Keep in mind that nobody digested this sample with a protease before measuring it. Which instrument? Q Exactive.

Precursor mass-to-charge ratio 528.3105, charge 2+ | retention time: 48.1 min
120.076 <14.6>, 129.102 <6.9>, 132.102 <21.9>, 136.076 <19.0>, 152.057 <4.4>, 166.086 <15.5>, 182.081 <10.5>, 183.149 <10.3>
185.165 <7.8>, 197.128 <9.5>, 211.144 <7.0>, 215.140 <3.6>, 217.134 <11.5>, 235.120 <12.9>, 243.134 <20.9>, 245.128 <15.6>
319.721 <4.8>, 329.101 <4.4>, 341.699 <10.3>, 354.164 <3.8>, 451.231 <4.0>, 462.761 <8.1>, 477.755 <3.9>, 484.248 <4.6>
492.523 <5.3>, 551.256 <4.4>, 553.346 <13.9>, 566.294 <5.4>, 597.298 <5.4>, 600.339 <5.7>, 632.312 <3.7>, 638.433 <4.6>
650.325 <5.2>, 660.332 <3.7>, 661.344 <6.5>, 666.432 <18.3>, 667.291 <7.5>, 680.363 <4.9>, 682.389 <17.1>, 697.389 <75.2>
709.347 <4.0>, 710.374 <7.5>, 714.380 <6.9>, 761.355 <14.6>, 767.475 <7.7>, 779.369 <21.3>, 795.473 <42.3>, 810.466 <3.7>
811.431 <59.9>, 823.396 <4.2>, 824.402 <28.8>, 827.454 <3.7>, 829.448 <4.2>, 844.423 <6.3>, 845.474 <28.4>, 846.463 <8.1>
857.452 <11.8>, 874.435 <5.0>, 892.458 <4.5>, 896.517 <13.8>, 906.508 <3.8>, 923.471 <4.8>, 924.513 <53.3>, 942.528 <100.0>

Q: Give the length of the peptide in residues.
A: 9 residues in total.

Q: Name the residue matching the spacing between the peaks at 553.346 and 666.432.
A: The interval measures 113.086 and matches leucine or isoleucine (L/I), residue mass 113.084.

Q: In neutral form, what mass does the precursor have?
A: 1054.606 Da, i.e. (m/z − 1.00728) × 2.

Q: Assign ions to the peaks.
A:
- 132.102: y1
- 845.474: y7
- 942.528: y8
- 211.144: b2
- 553.346: b5
- 666.432: b6
- 795.473: b7
- 924.513: b8
- 462.761: b8²⁺
- 243.134: y2-H2O
- 906.508: b8-H2O
- 183.149: a2
- 638.433: a6
- 767.475: a7
- 896.517: a8
- 682.389: PSRVIE internal

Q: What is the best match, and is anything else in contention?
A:
* LPSRVIEEL (confidence 99%)